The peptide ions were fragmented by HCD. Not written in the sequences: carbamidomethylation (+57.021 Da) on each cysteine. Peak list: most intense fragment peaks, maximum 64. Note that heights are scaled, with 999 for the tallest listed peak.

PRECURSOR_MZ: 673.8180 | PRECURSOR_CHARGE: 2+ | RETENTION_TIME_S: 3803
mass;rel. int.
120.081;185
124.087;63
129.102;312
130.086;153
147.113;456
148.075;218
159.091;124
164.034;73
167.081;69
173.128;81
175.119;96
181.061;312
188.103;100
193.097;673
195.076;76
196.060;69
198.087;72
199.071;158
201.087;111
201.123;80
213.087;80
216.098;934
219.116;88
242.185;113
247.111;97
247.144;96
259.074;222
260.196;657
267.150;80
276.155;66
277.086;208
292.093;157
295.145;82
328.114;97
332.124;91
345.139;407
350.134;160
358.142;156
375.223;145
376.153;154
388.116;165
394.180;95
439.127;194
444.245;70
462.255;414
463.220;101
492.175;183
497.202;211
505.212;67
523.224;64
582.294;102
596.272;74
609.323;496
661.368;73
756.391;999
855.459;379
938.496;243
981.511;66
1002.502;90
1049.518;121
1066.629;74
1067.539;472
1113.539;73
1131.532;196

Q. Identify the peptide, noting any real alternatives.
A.
  SQEM(ox)VFFSDLK | 99%

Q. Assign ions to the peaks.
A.
| m/z | ion |
|---|---|
| 147.113 | y1 |
| 260.196 | y2 |
| 375.223 | y3 |
| 462.255 | y4 |
| 609.323 | y5 |
| 756.391 | y6 |
| 855.459 | y7 |
| 1002.502 | y8 |
| 1131.532 | y9 |
| 216.098 | b2 |
| 345.139 | b3 |
| 492.175 | b4 |
| 129.102 | y1-H2O |
| 130.086 | y1-NH3 |
| 242.185 | y2-H2O |
| 444.245 | y4-H2O |
| 938.496 | y8-CH4SO |
| 1067.539 | y9-CH4SO |
| 198.087 | b2-H2O |
| 199.071 | b2-NH3 |
| 328.114 | b3-NH3 |
| 188.103 | a2 |
| 219.116 | int. M(ox)V-CO |
| 247.111 | int. M(ox)V |
| 247.144 | int. VF |
| 259.074 | int. EM(ox)-H2O |
| 267.150 | int. FF-CO |
| 277.086 | int. EM(ox) |
| 295.145 | int. FF |
| 332.124 | int. FSD-H2O |
| 350.134 | int. FSD |
| 358.142 | int. EM(ox)V-H2O |
| 376.153 | int. EM(ox)V |
| 394.180 | int. M(ox)VF |
| 463.220 | int. FSDL |
| 497.202 | int. FFSD |
| 523.224 | int. EM(ox)VF |
| 120.081 | imm F |

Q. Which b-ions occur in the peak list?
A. b2, b3 and b4.